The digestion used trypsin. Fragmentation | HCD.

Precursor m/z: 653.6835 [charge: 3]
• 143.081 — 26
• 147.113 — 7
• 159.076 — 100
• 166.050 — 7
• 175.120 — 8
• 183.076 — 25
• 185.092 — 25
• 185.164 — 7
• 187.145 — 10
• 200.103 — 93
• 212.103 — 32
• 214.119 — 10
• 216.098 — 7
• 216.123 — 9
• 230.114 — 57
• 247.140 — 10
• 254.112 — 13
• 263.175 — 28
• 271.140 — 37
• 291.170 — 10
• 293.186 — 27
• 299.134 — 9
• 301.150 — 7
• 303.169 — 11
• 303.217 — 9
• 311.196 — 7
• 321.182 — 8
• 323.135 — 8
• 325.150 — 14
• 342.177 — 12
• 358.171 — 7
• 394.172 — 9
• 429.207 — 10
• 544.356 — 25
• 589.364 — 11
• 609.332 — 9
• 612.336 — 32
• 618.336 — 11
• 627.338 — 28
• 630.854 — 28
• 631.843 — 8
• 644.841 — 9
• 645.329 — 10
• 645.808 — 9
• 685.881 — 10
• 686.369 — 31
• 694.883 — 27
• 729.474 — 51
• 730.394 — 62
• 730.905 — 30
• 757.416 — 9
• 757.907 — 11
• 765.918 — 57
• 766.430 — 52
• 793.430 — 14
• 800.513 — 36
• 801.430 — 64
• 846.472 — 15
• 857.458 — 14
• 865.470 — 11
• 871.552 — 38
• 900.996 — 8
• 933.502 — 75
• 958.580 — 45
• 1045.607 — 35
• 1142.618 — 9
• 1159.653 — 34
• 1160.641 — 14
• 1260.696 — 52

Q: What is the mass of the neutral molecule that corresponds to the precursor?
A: 1958.029 Da, where the mass equals 3 times (m/z − 1.00728).

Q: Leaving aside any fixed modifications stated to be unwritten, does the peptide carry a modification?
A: No.

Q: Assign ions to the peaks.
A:
int AA 143.081
y(1) 147.113
b(2) 159.076
int AQ 200.103
b(3)-H2O 212.103
int AAA 214.119
int TN 216.098
b(3) 230.114
int AAQ 271.140
int AQT 301.150
y(2) 303.217
int AAQA 342.177
b(4) 358.171
b(5) 429.207
y(4) 544.356
y(12)++ 630.854
y(13)-H2O++ 685.881
y(13)-NH3++ 686.369
y(13)++ 694.883
y(6) 729.474
y(14)++ 730.394
y(15)-NH3++ 757.416
y(15)++ 765.918
y(7) 800.513
y(16)++ 801.430
y(17)++ 865.470
y(8) 871.552
y(18)++ 900.996
y(9) 958.580
y(10) 1045.607
y(11)-NH3 1142.618
y(11) 1159.653
y(12) 1260.696

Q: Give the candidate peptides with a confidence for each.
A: SAAQAAAQTNSSAAGKQLRK
Confidence: 0.99

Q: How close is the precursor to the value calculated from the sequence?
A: Theoretical m/z = 653.6837, thus error = -0.3 ppm.